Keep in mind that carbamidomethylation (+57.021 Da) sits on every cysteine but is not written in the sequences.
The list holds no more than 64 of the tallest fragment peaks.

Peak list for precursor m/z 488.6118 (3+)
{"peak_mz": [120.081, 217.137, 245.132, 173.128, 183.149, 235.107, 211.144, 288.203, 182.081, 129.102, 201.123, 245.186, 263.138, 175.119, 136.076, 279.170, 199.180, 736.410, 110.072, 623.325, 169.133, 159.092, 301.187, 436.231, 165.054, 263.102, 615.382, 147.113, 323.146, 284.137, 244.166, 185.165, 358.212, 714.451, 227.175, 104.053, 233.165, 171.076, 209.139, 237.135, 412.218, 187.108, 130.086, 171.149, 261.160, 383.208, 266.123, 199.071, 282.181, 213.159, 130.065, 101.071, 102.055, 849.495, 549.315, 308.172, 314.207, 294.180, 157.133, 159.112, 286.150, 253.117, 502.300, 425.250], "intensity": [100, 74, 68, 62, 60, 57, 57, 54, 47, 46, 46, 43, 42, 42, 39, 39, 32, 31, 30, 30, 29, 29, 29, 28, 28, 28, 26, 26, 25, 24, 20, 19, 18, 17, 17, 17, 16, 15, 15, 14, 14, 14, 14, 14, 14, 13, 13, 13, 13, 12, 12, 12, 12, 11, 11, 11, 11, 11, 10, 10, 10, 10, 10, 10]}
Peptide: ESVVSLILGHQPGK [fairly high, 90%]
PTMs: none; Theoretical neutral mass: 1462.8144 Da; Precursor error: -0.6 ppm; Cleavages seen: 5 of 13; Protein match: Pre-rRNA-processing protein PNO1 (NCU07956, Q7S929); Precursor neutral mass: 1462.814 Da; Residues the ladder does not order: E1-L6, G9-Q11, P12-G13
What each peak is:
101.071	immonium Q
102.055	a1
110.072	immonium H
129.102	y1-18
130.086	y1-17
147.113	y1
187.108	y2-17
199.071	b2-18
301.187	y3
412.218	y4-17
425.250	y8^2
623.325	y6
736.410	y7
849.495	y8

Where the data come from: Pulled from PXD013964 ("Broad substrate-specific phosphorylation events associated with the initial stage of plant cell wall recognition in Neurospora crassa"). The sample was sourced from Neurospora crassa. Recorded for this sample: strain: FGSC 2489; genotype: wild type; medium: Vogel's salts, pre-grown on 2% sucrose; treatment: glucomannodextrins; dose: 2 mM; time: 2 minute. Digestion was done with trypsin. The peptides were measured on Q Exactive.